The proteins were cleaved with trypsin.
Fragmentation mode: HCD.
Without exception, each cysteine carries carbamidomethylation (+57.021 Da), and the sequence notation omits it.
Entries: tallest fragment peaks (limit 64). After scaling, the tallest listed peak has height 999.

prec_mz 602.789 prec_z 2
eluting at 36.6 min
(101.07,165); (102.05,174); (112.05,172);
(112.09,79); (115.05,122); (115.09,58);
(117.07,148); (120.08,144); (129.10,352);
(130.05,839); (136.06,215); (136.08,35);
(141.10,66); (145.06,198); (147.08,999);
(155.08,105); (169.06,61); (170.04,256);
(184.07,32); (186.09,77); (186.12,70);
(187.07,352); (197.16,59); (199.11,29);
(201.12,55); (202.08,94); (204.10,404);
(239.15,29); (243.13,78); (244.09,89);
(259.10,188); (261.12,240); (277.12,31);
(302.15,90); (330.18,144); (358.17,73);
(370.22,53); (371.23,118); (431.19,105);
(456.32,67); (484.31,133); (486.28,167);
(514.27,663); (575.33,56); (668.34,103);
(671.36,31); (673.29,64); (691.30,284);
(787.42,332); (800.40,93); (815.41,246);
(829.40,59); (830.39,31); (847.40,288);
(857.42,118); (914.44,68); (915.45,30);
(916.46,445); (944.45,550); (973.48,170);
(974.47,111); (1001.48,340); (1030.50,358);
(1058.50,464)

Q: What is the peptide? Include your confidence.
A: SGGGVRPGFEGGQ
Match probability: 99%
Other candidates: n/a

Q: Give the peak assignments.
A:
| m/z | ion |
|---|---|
| 147.08 | y1 |
| 204.10 | y2 |
| 261.12 | y3 |
| 691.30 | y7 |
| 847.40 | y8 |
| 145.06 | b2 |
| 202.08 | b3 |
| 259.10 | b4 |
| 358.17 | b5 |
| 514.27 | b6 |
| 668.34 | b8 |
| 815.41 | b9 |
| 944.45 | b10 |
| 1001.48 | b11 |
| 1058.50 | b12 |
| 130.05 | y1-17 |
| 186.09 | y2-18 |
| 187.07 | y2-17 |
| 244.09 | y3-17 |
| 673.29 | y7-18 |
| 829.40 | y8-18 |
| 184.07 | b3-18 |
| 117.07 | a2 |
| 330.18 | a5 |
| 486.28 | a6 |
| 787.42 | a9 |
| 916.46 | a10 |
| 973.48 | a11 |
| 1030.50 | a12 |
| 115.05 | GG internal |
| 155.08 | PG internal |
| 277.12 | FE internal |
| 302.15 | PGF internal |
| 370.22 | GGVR internal |
| 431.19 | PGFE internal |
| 101.07 | imm Q |
| 102.05 | imm E |
| 112.09 | imm R-17 |
| 120.08 | imm F |